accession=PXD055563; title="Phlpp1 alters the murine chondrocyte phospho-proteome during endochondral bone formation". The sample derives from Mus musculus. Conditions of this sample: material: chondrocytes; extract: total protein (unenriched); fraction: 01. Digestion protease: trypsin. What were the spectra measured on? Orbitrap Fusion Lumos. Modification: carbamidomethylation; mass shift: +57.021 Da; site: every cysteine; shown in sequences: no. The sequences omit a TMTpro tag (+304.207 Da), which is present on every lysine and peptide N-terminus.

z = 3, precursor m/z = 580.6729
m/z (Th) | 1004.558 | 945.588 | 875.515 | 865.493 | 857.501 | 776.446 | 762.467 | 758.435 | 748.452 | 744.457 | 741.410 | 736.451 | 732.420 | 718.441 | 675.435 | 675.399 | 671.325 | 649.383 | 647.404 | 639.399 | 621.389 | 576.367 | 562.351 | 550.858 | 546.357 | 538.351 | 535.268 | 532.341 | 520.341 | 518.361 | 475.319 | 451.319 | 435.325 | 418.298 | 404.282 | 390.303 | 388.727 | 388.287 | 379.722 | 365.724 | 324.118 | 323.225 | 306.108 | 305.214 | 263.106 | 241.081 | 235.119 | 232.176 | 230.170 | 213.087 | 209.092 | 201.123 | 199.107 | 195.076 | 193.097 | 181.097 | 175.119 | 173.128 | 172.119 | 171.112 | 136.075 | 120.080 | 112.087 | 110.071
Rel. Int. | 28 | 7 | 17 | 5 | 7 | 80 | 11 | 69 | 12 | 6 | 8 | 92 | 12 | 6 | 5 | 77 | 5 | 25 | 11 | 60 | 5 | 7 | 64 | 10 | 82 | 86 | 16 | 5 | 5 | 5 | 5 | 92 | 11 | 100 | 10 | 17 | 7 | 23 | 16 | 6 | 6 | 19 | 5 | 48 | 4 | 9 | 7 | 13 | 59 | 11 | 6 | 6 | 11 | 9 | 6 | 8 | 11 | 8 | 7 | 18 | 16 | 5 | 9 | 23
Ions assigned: y1 (451.319), y2 (538.351), y3 (639.399), y4 (736.451), y5 (865.493), b1 (418.298), b2 (546.357), b3 (675.399), b4 (776.446), b5 (875.515), b6 (1004.558), y2-H2O (520.341), y3-H2O (621.389), y4-H2O (718.441), b4-H2O (758.435), b5-H2O (857.501), a1 (390.303), a2 (518.361), a3 (647.404), a4 (748.452), int(PT-CO) (171.112), int(TV-CO) (173.128), int(PT-H2O) (181.097), int(PT) (199.107), int(TV) (201.123), whole tag (305.214)
Peptide call: LQETVEPTSK
Chance of being right: 99%
Modified residues: only the fixed ones; Elemental formula: C64[13C]14H132N14[15N]4O25; Calculated mass: 1738.9962 Da; Precursor mass error: +0.4 ppm; Matched intensity: 66%; Bond coverage: 9 of 9; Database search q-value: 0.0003; Source protein: Nuclear autoantigenic sperm protein (Nasp, Q99MD9); Location: 194-203; Observed mass: 1738.997 Da; Order taken from the database: none